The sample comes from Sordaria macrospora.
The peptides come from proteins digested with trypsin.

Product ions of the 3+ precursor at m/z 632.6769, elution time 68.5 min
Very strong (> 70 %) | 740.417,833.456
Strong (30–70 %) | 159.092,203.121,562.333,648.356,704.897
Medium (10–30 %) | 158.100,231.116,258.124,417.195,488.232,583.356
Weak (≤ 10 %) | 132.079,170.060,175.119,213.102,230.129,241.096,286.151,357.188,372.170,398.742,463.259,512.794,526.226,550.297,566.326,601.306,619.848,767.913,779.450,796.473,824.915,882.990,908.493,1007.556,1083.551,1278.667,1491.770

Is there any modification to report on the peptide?
Modifications to report: none.

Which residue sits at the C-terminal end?
R (arginine).

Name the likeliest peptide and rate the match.
MVWAIGDVVEGRPPLTR (near certain, 99%)

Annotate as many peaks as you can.
175.119: y1
583.356: y5
796.473: y7
398.742: y7^2
463.259: y8^2
512.794: y9^2
562.333: y10^2
619.848: y11^2
648.356: y12^2
704.897: y13^2
740.417: y14^2
833.456: y15^2
882.990: y16^2
231.116: b2
417.195: b3
488.232: b4
566.326: y5-NH3
779.450: y7-NH3
908.493: y8-NH3
1007.556: y9-NH3
1278.667: y12-NH3
213.102: b2-H2O
203.121: a2
230.129: internal-WA-CO
258.124: internal-WA
357.188: internal-VWA
159.092: imm(W)

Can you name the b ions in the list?
b2, b3 and b4.